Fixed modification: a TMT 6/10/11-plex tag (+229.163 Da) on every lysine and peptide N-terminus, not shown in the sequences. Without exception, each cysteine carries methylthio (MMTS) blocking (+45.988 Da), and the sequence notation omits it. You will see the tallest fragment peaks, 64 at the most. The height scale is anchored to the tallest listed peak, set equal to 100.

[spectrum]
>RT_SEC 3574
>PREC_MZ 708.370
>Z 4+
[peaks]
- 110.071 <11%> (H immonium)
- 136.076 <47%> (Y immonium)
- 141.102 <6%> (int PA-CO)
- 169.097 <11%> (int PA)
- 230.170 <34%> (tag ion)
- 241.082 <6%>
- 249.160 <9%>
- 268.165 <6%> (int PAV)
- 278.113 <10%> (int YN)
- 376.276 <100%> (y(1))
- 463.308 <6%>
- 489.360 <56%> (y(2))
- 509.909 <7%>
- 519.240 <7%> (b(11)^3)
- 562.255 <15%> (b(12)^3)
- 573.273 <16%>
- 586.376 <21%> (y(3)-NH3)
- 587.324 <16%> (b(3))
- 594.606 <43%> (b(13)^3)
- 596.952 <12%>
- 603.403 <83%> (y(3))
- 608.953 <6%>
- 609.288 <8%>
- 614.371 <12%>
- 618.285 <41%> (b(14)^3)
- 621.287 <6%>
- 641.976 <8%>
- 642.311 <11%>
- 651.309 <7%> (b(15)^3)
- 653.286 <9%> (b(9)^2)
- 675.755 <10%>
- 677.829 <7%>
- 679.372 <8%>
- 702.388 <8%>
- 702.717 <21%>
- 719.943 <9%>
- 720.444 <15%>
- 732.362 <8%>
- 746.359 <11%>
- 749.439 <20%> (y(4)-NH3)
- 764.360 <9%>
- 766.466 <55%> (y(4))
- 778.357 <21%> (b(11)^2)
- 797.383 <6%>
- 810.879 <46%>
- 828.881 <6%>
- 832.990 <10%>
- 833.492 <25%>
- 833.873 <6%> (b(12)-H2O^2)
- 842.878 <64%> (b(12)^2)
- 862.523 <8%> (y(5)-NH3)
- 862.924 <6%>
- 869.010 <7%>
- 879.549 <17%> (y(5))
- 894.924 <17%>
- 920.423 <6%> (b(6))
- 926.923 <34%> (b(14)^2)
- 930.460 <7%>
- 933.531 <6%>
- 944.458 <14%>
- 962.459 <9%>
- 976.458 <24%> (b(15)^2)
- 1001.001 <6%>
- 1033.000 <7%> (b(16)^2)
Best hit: IEDMAMM[Oxidation]THLHEPAVLYNLK
Probability: 55%
Not ruled out: IEDM[Oxidation]AMMTHLHEPAVLYNLK (prob. 25%); IEDMAM[Oxidation]MTHLHEPAVLYNLK (prob. 15%)
Neutral mass: 2829.451 Da

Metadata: The sample comes from Mus musculus. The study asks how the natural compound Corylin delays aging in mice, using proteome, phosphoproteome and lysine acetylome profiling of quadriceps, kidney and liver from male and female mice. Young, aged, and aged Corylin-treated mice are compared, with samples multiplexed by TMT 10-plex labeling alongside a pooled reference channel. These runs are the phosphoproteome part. Conditions of this sample: strain: C57BL/6J; material: quadriceps muscle; extract: TiO2 phosphopeptide enrichment (acetyl-lysine flow-through); sex: female; mixed groups: young, aged, aged + Corylin, pooled reference. The protease used was trypsin. The data come from Orbitrap Fusion Lumos.